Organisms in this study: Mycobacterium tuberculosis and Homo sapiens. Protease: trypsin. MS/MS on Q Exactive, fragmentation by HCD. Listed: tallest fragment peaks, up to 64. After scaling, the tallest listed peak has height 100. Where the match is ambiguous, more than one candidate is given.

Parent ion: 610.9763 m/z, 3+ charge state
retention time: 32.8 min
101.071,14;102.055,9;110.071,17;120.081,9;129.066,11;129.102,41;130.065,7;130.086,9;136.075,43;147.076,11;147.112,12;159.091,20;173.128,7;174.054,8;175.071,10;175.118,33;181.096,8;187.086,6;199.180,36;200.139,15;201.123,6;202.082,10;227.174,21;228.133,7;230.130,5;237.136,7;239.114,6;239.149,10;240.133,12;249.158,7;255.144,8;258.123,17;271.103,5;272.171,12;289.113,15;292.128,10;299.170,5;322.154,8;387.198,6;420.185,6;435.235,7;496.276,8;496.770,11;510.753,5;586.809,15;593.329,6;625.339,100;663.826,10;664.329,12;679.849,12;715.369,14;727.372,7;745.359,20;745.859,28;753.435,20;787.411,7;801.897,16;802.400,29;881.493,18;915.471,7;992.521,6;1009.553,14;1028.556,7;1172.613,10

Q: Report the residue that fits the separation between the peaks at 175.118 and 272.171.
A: A residue mass of 97.053, that of proline (P), matches the observed gap of 97.053.

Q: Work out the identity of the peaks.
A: y1 +R 175.118, y2 +P 272.171, y6 625.339, y7 +K 753.435, y8 +Q 881.493, y9 +Q 1009.553, y10 +Y 1172.613, y10++ 586.809, y11++ +W 679.849, y12++ +A 715.369, b2 +SS 175.071, b3 +N 289.113, y2-NH3 255.144, y9-NH3 992.521, y9-NH3++ 496.770, b3-H2O 271.103, a2 147.076, internal NL-CO 200.139, internal SN 202.082, internal NL 228.133, internal AW-CO 230.130, internal AW 258.123, internal YQ 292.128, internal NLA 299.170, internal YQQ 420.185, Q immonium 101.071, Y immonium 136.075, W immonium 159.091

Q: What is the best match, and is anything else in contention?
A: SSNLAWYQQKPGQAPR (99%)

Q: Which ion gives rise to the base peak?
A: m/z 625.339 is y6: the last 6 residues (PGQAPR), charge 1+.

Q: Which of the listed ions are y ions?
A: y1, y2, y6, y7, y8, y9, y10, y11 and y12.

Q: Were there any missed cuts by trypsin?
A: No missed sites.